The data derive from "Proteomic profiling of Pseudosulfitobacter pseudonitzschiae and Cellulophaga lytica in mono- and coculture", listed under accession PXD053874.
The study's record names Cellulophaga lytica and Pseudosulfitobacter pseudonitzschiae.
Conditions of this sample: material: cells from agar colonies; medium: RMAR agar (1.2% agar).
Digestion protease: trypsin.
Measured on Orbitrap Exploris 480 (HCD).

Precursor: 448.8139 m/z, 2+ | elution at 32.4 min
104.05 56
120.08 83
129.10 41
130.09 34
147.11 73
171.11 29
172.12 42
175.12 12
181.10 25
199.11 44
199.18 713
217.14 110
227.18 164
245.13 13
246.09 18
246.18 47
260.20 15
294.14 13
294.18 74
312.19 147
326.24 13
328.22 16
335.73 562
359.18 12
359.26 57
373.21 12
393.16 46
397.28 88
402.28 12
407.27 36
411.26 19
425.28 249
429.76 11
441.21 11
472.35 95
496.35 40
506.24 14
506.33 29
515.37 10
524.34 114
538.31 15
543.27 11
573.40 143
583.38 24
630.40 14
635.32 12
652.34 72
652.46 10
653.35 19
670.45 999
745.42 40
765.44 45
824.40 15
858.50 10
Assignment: LIPTLLVK
Reliability: weak, 50%
Not ruled out: IIPTILVK (weak, 50%)
The sequence fits with Ile and with Leu.
Fragment annotation, assuming the first:
  129.10 y1-H2O
  130.09 y1-NH3
  147.11 y1
  171.11 PT-CO internal
  181.10 PT-H2O internal
  199.11 PT internal
  199.18 a2
  227.18 b2
  246.18 y2
  294.18 IPT-H2O internal
  312.19 IPT internal
  326.24 LLV internal
  328.22 TLL internal
  335.73 y6^2
  359.26 y3
  397.28 a4
  407.27 b4-H2O
  425.28 b4
  472.35 y4
  524.34 PTLLV internal
  573.40 y5
  670.45 y6